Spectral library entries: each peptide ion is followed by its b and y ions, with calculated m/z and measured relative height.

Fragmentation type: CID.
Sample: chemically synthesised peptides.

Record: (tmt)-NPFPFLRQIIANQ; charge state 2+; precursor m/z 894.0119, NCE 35
332.156  2 y3, 344.213  26 b1, 441.266  6 b2, 445.241  1 y4
551.324  8 b7(2+), 588.334  22 b3, 600.348  9 y10(2+), 615.353  8 b8(2+)
671.895  33 b9(2+), 673.883  7 y11(2+), 685.387  4 b4, 686.383  4 y6
722.409  7 y12(2+), 728.437  42 b10(2+), 763.956  29 b11(2+), 820.977  100 b12(2+)
832.456  14 b5, 842.484  10 y7, 945.540  2 b6, 955.568  3 y8
1102.637  6 y9, 1199.690  33 y10, 1342.783  7 b9, 1346.758  4 y11
1443.811  35 y12, 1455.867  5 b10, 1526.905  2 b11, 1640.947  2 b12

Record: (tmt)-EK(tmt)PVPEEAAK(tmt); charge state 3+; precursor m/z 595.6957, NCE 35
188.642  2 y1(2+), 224.160  2 y2(2+), 359.213  27 b1, 376.276  17 y1
407.265  10 b3(2+), 437.248  16 y6(2+), 447.313  21 y2, 456.800  100 b4(2+)
486.782  36 y7(2+), 505.326  4 b5(2+), 518.350  29 y3, 535.308  2 y8(2+)
569.847  35 b6(2+), 634.369  48 b7(2+), 647.393  35 y4, 669.887  32 b8(2+)
705.406  17 b9(2+), 713.937  20 y9(2+), 716.471  12 b2, 776.435  6 y5
813.523  16 b3, 873.488  73 y6, 912.592  20 b4, 972.556  1 y7
1069.609  9 y8, 1138.687  1 b6

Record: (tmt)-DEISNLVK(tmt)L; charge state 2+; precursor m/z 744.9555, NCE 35
345.197  17 b1, 474.240  31 b2, 489.360  31 y2, 587.324  19 b3
588.428  24 y3, 674.356  8 b4, 679.408  100 b8(2+), 701.512  10 y4
788.399  14 b5, 815.555  9 y5, 901.483  24 b6, 902.587  40 y6
1000.551  25 b7, 1015.671  16 y7, 1144.714  11 y8

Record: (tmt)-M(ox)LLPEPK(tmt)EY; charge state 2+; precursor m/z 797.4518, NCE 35
377.206  1 b1, 490.290  2 b2, 603.374  6 b3, 706.915  4 b8(2+)
765.434  100 y4, 829.469  2 b5, 991.530  11 y6, 1104.614  2 y7
1217.698  1 y8

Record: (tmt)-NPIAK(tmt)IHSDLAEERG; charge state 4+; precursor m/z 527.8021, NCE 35
232.140  5 y2, 337.677  1 y6(2+), 344.213  16 b1, 361.183  24 y3
411.601  17 b7(3+), 438.707  1 y8(2+), 441.266  32 b2, 478.954  96 b9(3+)
490.226  18 y4, 491.826  45 b5(2+), 495.274  4 y11(3+), 507.236  18 y9(2+)
516.648  13 b10(3+), 518.953  30 y12(3+), 540.328  16 b11(3+), 548.368  100 b6(2+)
554.350  6 b3, 556.647  1 y13(3+), 561.263  26 y5, 563.778  2 y10(2+)
583.342  35 b12(3+), 588.998  6 y14(3+), 616.898  21 b7(2+), 625.387  5 b4
626.356  9 b13(3+), 660.414  2 b8(2+), 674.347  24 y6, 678.390  1 b14(3+)
717.927  5 b9(2+), 742.407  3 y11(2+), 774.469  2 b10(2+), 777.925  9 y12(2+)
789.374  13 y7, 809.988  2 b11(2+), 876.406  26 y8, 882.994  1 y14(2+)
1013.465  4 y9

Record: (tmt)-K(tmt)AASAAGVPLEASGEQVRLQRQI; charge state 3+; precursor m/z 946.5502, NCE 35
365.255  10 b3(2+), 408.771  15 b4(2+), 444.289  35 b5(2+), 479.808  25 b6(2+)
508.319  85 b7(2+), 520.820  20 y8(2+), 544.320  15 y4, 557.853  80 b8(2+)
587.428  50 b1, 613.852  5 y10(2+), 657.404  30 y5, 658.465  25 b2
662.921  10 b10(2+), 692.886  45 y12(2+), 727.443  15 b11(2+), 729.502  20 b3
757.408  10 y13(2+), 762.961  10 b12(2+), 806.477  20 b13(2+), 813.505  10 y6
816.534  35 b4, 834.988  10 b14(2+), 862.476  35 y15(2+), 887.571  25 b5
899.509  25 b15(2+), 912.010  20 y16(2+), 912.574  15 y7, 958.609  25 b6
976.040  10 y18(2+), 1011.558  15 y19(2+), 1013.073  10 b17(2+), 1015.630  55 b7
1040.632  5 y8, 1055.074  35 y20(2+), 1091.123  50 b18(2+), 1114.698  100 b8
1126.111  100 y22(2+), 1147.665  10 b19(2+), 1211.751  15 b9, 1324.835  10 b10
1384.766  10 y12, 1453.878  25 b11, 1723.945  5 y15, 1798.011  5 b15

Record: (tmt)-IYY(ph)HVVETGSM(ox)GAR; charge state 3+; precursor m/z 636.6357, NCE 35
303.178  2 y3, 343.254  2 b1, 443.707  100 b4(2+), 450.213  2 y4
493.241  64 b5(2+), 506.318  3 b2, 511.750  1 y10(2+), 537.245  5 y5
542.775  42 b6(2+), 580.280  5 y11(2+), 594.266  24 y6, 607.296  43 b7(2+)
657.820  6 b8(2+), 686.331  4 b9(2+), 695.314  23 y7, 701.795  1 y12(2+)
729.847  2 b10(2+), 749.347  6 b3, 783.326  2 y13(2+), 803.365  2 b11(2+)
824.357  44 y8, 831.875  2 b12(2+), 867.394  3 b13(2+), 886.406  16 b4
923.425  46 y9, 985.475  2 b5, 1022.494  5 y10, 1084.543  1 b6

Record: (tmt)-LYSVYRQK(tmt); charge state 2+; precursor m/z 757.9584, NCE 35
343.254  55 b1, 376.276  69 y1, 412.253  3 y4(2+), 461.787  3 y5(2+)
504.334  42 y2, 505.303  22 y6(2+), 506.318  61 b2, 570.324  20 b7(2+)
586.835  27 y7(2+), 593.350  30 b3, 660.435  23 y3, 692.418  38 b4
823.499  38 y4, 855.481  20 b5, 922.567  22 y5, 1009.599  77 y6
1011.582  41 b6, 1139.641  23 b7, 1172.662  100 y7

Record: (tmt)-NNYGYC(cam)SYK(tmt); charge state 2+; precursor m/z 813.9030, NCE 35
344.213  23 b1, 376.276  42 y1, 393.704  2 y4(2+), 458.256  42 b2
539.339  27 y2, 585.279  2 y7(2+), 621.319  50 b3, 626.371  35 y3
678.341  38 b4, 786.402  49 y4, 841.404  29 b5, 949.465  26 y5
1001.435  24 b6, 1006.487  100 y6, 1088.467  20 b7, 1169.550  43 y7
1251.530  23 b8, 1283.593  34 y8

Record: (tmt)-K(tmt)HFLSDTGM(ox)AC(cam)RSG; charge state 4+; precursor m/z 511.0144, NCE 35
163.071  1 y2, 240.105  2 y4(2+), 275.624  6 y5(2+), 294.218  2 b1(2+)
319.172  10 y3, 328.885  4 b4(3+), 349.141  25 y6(2+), 362.747  5 b2(2+)
377.652  10 y7(2+), 396.238  10 b6(3+), 428.176  8 y8(2+), 429.920  13 b7(3+)
436.281  5 b3(2+), 448.927  28 b8(3+), 479.203  89 y4, 485.543  12 y13(3+)
485.689  19 y9(2+), 492.823  100 b4(2+), 497.939  84 b9(3+), 521.618  11 b10(3+)
529.206  4 y10(2+), 536.339  8 b5(2+), 550.240  61 y5, 574.962  10 b11(3+)
585.748  4 y11(2+), 587.428  4 b1, 593.853  12 b6(2+), 626.995  19 b12(3+)
644.377  20 b7(2+), 656.006  8 b13(3+), 659.282  2 y12(2+), 672.887  71 b8(2+)
697.276  8 y6, 727.811  2 y13(2+), 746.405  16 b9(2+), 754.297  5 y7
781.924  4 b10(2+), 855.345  1 y8, 861.939  1 b11(2+)

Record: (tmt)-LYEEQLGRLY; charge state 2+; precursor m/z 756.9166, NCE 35
295.165  2 y2, 343.254  17 b1, 451.266  1 y3, 506.318  15 b2
508.288  8 y4, 609.838  100 b8(2+), 621.372  7 y5, 635.360  36 b3
666.380  31 b9(2+), 749.430  12 y6, 764.403  17 b4, 878.473  30 y7
892.461  34 b5, 1005.545  15 b6, 1007.516  16 y8, 1062.567  10 b7
1170.579  42 y9

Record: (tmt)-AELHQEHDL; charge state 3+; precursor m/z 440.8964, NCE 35
247.129  21 y2, 340.700  21 b4(2+), 384.188  6 y3, 389.678  18 y6(2+)
404.729  21 b5(2+), 430.250  94 b2, 446.220  27 y7(2+), 469.251  12 b6(2+)
510.741  3 y8(2+), 513.230  6 y4, 537.780  100 b7(2+), 543.334  36 b3
595.294  82 b8(2+), 641.289  21 y5, 680.393  9 b4, 937.494  6 b6

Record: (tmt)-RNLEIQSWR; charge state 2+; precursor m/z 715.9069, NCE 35
288.648  6 y4(2+), 345.190  6 y5(2+), 361.198  7 y2, 371.724  6 b4(2+)
386.271  20 b1, 428.266  2 b5(2+), 448.230  7 y3, 492.295  11 b6(2+)
500.314  11 b2, 523.275  2 y8(2+), 535.811  13 b7(2+), 576.289  11 y4
613.398  19 b3, 628.851  43 b8(2+), 689.373  100 y5, 742.441  67 b4
818.416  9 y6, 855.525  13 b5, 931.500  22 y7, 983.584  20 b6
1045.542  44 y8, 1070.616  15 b7, 1256.695  41 b8

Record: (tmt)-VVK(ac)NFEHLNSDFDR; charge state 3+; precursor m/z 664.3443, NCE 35
299.710  3 b3(2+), 329.239  4 b1, 356.731  4 b4(2+), 428.307  8 b2
430.266  13 b5(2+), 433.704  1 y7(2+), 437.214  32 y3, 494.787  2 b6(2+)
502.233  34 y8(2+), 552.241  4 y4, 563.316  100 b7(2+), 566.755  2 y9(2+)
598.413  12 b3, 619.858  30 b8(2+), 639.273  12 y5, 640.289  7 y10(2+)
676.880  15 b9(2+), 697.310  2 y11(2+), 712.456  22 b4, 720.396  7 b10(2+)
753.316  55 y6, 777.909  66 b11(2+), 782.363  2 y12(2+), 831.897  6 y13(2+)
851.444  6 b12(2+), 859.524  12 b5, 866.400  35 y7, 908.957  59 b13(2+)
988.567  39 b6, 1003.459  20 y8, 1125.625  2 b7, 1132.502  5 y9